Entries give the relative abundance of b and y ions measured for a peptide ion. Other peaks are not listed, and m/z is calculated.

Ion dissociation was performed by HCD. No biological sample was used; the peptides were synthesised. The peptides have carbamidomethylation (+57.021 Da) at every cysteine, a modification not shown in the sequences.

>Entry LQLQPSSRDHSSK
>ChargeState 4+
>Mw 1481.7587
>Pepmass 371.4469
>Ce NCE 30
ProductMz  Intensity (%)  Ion
147.1128  26.0  y1
234.1448  22.0  y2
242.1499  67.0  b2
321.1768  18.0  y3
334.1651  11.0  y9³⁺
355.2340  12.0  b3
408.7016  11.0  y7²⁺
452.2176  26.0  y8²⁺
458.2358  17.0  y4
500.7440  100.0  y9²⁺
573.2627  2.0  y5
903.4279  10.0  y8
1000.4807  3.0  y9

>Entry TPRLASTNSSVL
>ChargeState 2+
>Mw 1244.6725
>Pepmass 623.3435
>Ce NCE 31
ProductMz  Intensity (%)  Ion
132.1019  13.7  y1
231.1703  27.5  y2
355.2088  10.0  b3
421.2299  28.8  b8²⁺
464.7460  11.2  b9²⁺
468.2929  3.8  b4
508.2620  7.5  b10²⁺
539.3300  20.0  b5
626.3621  17.5  b6
727.4097  35.0  b7
841.4526  37.5  b8
928.4847  23.8  b9
1015.5167  100.0  b10
1114.5851  13.7  b11

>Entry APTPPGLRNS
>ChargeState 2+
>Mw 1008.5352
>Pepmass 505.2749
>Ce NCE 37
ProductMz  Intensity (%)  Ion
169.0972  36.0  b2
270.1448  13.0  b3
322.1797  37.0  y6²⁺
370.7061  77.0  y7²⁺
452.7536  2.0  b9²⁺
489.2780  2.0  y4
546.2994  20.0  y5
643.3522  100.0  y6
740.4050  89.0  y7
841.4526  28.0  y8
904.4999  5.0  b9
938.5054  3.0  y9

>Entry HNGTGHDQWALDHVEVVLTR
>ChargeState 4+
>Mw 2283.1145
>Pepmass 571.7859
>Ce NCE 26
ProductMz  Intensity (%)  Ion
252.1091  20.0  b2
302.6330  20.0  b6²⁺
360.1464  40.0  b7²⁺
389.2507  10.0  y3
424.1757  40.0  b8²⁺
476.7823  20.0  y8²⁺
488.3191  30.0  y4
490.5483  90.0  b13³⁺
517.2154  10.0  b9²⁺
523.5712  40.0  b14³⁺
534.2958  20.0  y9²⁺
552.7339  10.0  b10²⁺
566.5853  50.0  b15³⁺
587.3875  50.0  y5
590.8379  20.0  y10²⁺
599.6082  10.0  b16³⁺
626.3564  30.0  y11²⁺
666.7894  70.0  b12²⁺
678.3448  40.0  y18³⁺
716.4301  100.0  y6
719.3961  40.0  y12²⁺
735.3189  40.0  b13²⁺
783.4254  10.0  y13²⁺
815.4985  30.0  y7
840.9388  20.0  y14²⁺

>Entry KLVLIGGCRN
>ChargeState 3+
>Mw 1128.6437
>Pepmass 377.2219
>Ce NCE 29
ProductMz  Intensity (%)  Ion
133.0608  2.0  y1
225.0999  6.0  y3²⁺
242.1863  4.0  b2
253.6106  9.0  y4²⁺
282.1214  6.0  y5²⁺
289.1619  6.0  y2
338.6634  1.0  y6²⁺
341.2547  12.0  b3
449.1925  27.0  y3
454.3388  84.0  b4
506.2140  18.0  y4
563.2355  100.0  y5
567.4229  5.0  b5
676.3195  4.0  y6

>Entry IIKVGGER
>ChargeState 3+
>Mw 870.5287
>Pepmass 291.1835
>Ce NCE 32
ProductMz  Intensity (%)  Ion
175.1190  21.0  y1
323.1876  8.0  y6²⁺
361.1830  3.0  y3
418.2045  57.0  y4
517.2729  100.0  y5
645.3679  17.0  y6

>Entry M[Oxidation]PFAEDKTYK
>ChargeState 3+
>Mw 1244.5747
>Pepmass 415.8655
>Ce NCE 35
ProductMz  Intensity (%)  Ion
147.1128  94.7  y1
245.0954  10.5  b2
270.1630  17.1  y4²⁺
310.1761  51.3  y2
327.6765  38.2  y5²⁺
392.1638  7.9  b3
411.2238  100.0  y3
427.7163  63.1  y7²⁺
463.2010  7.9  b4
501.2505  18.4  y8²⁺
539.3188  30.3  y4
549.7769  13.2  y9²⁺
654.3457  46.0  y5
783.3883  26.3  y6
854.4254  46.0  y7
1001.4938  21.1  y8

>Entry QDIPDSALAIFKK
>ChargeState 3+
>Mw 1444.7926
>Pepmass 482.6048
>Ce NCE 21
ProductMz  Intensity (%)  Ion
147.1128  2.0  y1
244.0928  4.0  b2
303.7023  2.0  y5²⁺
357.1768  3.0  b3
360.2444  4.0  y6²⁺
422.2762  3.0  y3
439.2789  3.0  y8²⁺
496.7924  4.0  y9²⁺
535.3602  4.0  y4
545.3188  100.0  y10²⁺
601.8608  9.0  y11²⁺
606.3973  9.0  y5
659.3743  4.0  y12²⁺
719.4814  4.0  y6
727.3257  4.0  b7
877.5505  1.0  y8

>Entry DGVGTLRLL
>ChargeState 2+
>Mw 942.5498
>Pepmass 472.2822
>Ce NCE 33
ProductMz  Intensity (%)  Ion
132.1019  10.0  y1
173.0557  11.0  b2
245.1860  5.0  y2
272.1241  7.0  b3
329.1456  1.0  b4
401.2871  6.0  y3
514.3712  12.0  y4
615.4188  14.0  y5
672.4403  100.0  y6
699.3784  3.0  b7
771.5087  3.0  y7